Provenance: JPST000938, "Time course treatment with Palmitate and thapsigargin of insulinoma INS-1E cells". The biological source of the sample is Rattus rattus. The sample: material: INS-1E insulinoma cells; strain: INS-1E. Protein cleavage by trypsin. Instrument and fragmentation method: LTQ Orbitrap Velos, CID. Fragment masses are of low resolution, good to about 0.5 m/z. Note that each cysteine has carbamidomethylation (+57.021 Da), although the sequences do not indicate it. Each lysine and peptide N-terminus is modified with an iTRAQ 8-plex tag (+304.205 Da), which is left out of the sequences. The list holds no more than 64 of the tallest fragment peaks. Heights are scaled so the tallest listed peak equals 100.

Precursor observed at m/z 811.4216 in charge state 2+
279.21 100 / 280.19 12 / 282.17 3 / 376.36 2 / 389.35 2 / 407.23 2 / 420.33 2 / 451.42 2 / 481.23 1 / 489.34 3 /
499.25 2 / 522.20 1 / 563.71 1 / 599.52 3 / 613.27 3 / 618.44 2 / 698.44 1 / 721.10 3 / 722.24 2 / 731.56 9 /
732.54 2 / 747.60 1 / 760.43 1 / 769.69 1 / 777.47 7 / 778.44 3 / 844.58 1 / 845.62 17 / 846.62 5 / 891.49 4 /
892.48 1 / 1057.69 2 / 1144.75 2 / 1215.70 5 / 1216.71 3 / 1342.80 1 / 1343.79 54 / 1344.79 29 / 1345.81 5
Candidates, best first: {"AIEINPDSAQPY": "99%"}
Calculated mass: 1620.8302 Da | Error: -1.0 ppm | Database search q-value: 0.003 | Peptide ends: one end was not made by the enzyme
Fragment annotation: 279.21 = y2; 407.23 = y3; 777.47 = y7; 891.49 = y8; 376.36 = b1; 489.34 = b2; 618.44 = b3; 731.56 = b4; 845.62 = b5; 1057.69 = b7; 1144.75 = b8; 1215.70 = b9; 1343.79 = b10; 732.54 = b4 isotope; 778.44 = y7 isotope; 846.62 = b5 isotope; 892.48 = y8 isotope; 1216.71 = b9 isotope; 1344.79 = b10 isotope